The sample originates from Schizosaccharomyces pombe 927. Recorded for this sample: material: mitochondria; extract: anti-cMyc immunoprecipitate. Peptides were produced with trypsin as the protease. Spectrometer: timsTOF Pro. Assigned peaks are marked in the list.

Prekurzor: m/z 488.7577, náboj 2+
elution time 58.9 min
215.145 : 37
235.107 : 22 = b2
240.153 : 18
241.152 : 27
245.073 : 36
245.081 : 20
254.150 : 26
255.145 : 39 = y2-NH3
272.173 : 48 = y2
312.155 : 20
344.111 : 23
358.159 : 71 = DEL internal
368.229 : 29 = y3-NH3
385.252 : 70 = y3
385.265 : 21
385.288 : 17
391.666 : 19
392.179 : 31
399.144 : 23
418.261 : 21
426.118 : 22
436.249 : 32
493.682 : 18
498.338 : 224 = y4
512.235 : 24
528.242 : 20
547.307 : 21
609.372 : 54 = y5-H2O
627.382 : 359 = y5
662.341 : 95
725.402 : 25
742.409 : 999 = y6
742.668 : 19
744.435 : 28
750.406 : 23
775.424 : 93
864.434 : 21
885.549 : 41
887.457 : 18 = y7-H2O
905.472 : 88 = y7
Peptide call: AYDELLPR - near certain
Modifications: none
Precursor mass error: -1.7 ppm
Matched intensity: 71%
Bond coverage: 6 of 7
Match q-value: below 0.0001
Species: Schizosaccharomyces pombe
Order not shown by the fragments: P7-R8